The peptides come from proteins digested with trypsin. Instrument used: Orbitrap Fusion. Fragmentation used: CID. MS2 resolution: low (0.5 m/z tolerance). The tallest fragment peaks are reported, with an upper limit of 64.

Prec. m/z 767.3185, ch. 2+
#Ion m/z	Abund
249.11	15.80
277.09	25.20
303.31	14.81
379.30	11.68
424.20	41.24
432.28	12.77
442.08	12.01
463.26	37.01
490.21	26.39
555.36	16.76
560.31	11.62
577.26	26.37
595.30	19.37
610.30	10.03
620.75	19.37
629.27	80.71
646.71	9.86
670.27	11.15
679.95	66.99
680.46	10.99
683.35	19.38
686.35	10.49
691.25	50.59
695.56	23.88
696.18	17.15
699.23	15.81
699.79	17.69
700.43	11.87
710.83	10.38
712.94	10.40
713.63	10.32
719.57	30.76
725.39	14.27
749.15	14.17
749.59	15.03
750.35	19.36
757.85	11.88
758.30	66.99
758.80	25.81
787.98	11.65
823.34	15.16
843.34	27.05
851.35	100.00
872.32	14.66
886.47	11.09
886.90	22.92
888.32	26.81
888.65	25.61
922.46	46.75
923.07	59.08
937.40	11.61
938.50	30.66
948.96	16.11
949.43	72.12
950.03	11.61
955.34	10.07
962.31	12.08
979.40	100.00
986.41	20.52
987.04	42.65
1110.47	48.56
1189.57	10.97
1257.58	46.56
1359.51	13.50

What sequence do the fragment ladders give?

Precursor: m/z 767.3185; charge: 2+; neutral mass: 1532.622 Da.

y-ion ladder, read starting at the C-terminus, from H2O plus a proton (19.018):
y ion 303.31: +284.29 = possibly F + H, or H + M(+15.99), or K/Q + R (order not shown)
y ion 463.26: +159.95 = C(+57.02)
y ion 577.26: +114.00 = N
y ion 691.25: +113.99 = N
y ion 851.35: +160.10 = C(+57.02)
y ion 979.40: +128.05 = K/Q
y ion 1110.47: +131.07 = M
y ion 1257.58: +147.11 = F
Last y ion to MH+: 276.05 = possibly E + F, or E + M(+15.99), or L/I + Y (order not shown)

b ions read from the N-terminal end; the starting point is a proton (1.007):
b2 277.09: +276.08 = possibly E + F, or E + M(+15.99), or L/I + Y (order not shown)
b3 424.20: +147.11 = F
b4 555.36: +131.16 = M
b5 683.35: +127.99 = K/Q
b6 843.34: +159.99 = C(+57.02)
b ion 1359.51: +516.17 = residues not identified by this step
From the last b ion to the whole peptide (MH+ - H2O): 156.11 = R

Joining the ladders at b 1359.51 and y 303.31: 128.18 = possibly K/Q, or A + G (order not shown)

Sequence with mass gaps: (276.08 Da)FM(K/Q)C[+57.0215]NNC[+57.0215](128.18 Da)R.

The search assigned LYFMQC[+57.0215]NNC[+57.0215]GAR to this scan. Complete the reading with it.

276.08: LY, 276.147 by calculation
128.18: GA, 128.059 by calculation
Whole peptide: calculated 1532.632 Da, measured 1532.622.

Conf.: near certain, 99%
Annotated peaks:
m/z 249.11: a2
m/z 277.09: b2
m/z 303.31: y3
m/z 424.20: b3
m/z 463.26: y4
m/z 490.21: y8++
m/z 555.36: b4
m/z 560.31: y5-NH3
m/z 577.26: y5
m/z 629.27: y10++
m/z 683.35: b5
m/z 691.25: y6
m/z 710.83: y11++
m/z 758.30: precursor-H2O++
m/z 843.34: b6
m/z 851.35: y7
m/z 979.40: y8
m/z 1110.47: y9
m/z 1257.58: y10
m/z 1359.51: b11